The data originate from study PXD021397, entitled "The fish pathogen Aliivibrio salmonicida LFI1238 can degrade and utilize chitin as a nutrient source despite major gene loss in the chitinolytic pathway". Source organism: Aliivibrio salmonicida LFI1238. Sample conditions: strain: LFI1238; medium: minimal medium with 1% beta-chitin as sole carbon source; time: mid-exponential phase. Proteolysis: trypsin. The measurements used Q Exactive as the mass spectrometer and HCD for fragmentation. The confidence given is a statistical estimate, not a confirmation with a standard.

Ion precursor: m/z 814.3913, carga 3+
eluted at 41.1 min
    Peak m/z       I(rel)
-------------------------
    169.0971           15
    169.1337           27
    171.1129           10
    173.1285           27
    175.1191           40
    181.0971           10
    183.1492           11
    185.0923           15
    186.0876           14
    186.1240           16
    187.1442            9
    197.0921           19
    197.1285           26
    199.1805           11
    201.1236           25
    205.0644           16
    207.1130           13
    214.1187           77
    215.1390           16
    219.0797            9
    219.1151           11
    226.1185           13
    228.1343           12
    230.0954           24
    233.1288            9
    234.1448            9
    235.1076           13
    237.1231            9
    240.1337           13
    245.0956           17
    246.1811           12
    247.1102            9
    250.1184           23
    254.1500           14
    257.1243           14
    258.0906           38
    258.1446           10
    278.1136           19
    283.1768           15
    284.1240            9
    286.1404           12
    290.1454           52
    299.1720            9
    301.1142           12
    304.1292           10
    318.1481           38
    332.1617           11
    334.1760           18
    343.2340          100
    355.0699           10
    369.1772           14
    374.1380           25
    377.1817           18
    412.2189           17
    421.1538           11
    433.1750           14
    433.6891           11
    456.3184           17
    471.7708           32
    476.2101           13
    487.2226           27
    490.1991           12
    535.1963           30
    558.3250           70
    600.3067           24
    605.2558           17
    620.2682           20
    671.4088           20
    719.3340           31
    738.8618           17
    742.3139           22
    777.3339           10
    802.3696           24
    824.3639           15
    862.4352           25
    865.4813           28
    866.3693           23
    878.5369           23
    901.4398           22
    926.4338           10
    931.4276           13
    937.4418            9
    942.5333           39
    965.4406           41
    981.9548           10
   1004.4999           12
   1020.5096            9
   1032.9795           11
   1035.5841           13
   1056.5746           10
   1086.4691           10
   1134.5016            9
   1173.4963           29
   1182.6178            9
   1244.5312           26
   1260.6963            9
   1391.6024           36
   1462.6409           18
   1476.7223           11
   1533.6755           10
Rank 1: KDFNDVM[Oxidation]VPC[Carbamidomethyl]YNPM[Oxidation]EIIPVK
Confidence: 90%
Other possibilities: n/a
PTMs: oxidation on M7, carbamidomethylation on C10 and oxidation on M14
Calculated monoisotopic mass: 2440.1477 Da
Error: +1.8 ppm
Bond coverage: 9 of 19
Species: Aliivibrio salmonicida
Measured neutral mass: 2440.152 Da
Residues whose order the peaks leave open: K1-D5, P9-Y11, P13-I16, V19-K20
Peaks accounted for: y2 at 246.1811, y3 at 343.2340, y4 at 456.3184, y8 at 942.5333, y8++ at 471.7708, y9 at 1056.5746, y12 at 1476.7223, y12++ at 738.8618, b5 at 620.2682, b6 at 719.3340, b7 at 866.3693, b7++ at 433.6891, b8 at 965.4406, y8-CH4SO at 878.5369, b2-H2O at 226.1185, b7-CH4SO at 802.3696, b8-CH4SO at 901.4398, a8 at 937.4418, int PM[Oxidation]E at 374.1380, int PC[Carbamidomethyl]Y at 421.1538, int FNDV at 476.2101, int PM[Oxidation]EI at 487.2226, int PC[Carbamidomethyl]YN at 535.1963, int PM[Oxidation]EII at 600.3067